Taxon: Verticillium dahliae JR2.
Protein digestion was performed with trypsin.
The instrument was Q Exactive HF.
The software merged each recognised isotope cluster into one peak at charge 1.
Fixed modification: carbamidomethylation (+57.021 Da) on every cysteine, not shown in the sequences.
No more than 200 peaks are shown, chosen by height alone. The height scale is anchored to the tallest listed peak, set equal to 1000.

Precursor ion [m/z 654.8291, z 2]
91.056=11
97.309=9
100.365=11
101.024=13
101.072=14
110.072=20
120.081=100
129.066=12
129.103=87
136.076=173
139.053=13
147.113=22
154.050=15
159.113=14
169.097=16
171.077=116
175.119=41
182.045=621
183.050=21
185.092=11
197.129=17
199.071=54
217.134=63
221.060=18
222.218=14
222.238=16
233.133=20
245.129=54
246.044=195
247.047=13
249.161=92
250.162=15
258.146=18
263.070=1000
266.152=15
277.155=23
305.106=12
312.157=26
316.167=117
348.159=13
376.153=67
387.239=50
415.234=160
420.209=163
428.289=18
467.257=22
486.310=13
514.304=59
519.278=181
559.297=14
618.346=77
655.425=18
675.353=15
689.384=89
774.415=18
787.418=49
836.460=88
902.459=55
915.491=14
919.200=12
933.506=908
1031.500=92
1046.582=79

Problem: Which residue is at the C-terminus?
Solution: Lysine (K).

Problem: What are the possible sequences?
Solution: DM(ox)IPFAVVGSEK [0.99]

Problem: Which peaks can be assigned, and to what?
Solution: 263.070 b2, 933.506 y9, 519.278 y5, 420.209 y4, 415.234 int PFAV, 316.167 int PFA, 120.081 F immonium, 689.384 y7, 836.460 y8, 129.103 y1-H2O, 1046.582 y10, 618.346 y6, 376.153 b3, 217.134 int PF-CO, 514.304 int PFAVV, 199.071 b2-CH4SO, 245.129 int PF, 312.157 b3-CH4SO, 147.113 y1, 467.257 y9^2, 258.146 y2-H2O, 915.491 y9-H2O, 348.159 a3

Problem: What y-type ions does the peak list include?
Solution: y1, y4, y5, y6, y7, y8, y9 and y10.

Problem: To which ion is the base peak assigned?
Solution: Peak at m/z 263.070, assigned b2: the first 2 residues (DM), charge 1+.

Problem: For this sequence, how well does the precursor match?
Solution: The m/z calculates to 654.8288, so the error is +0.4 ppm.

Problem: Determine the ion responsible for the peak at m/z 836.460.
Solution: That peak, m/z 836.460, is y8: the last 8 residues (FAVVGSEK), charge 1+.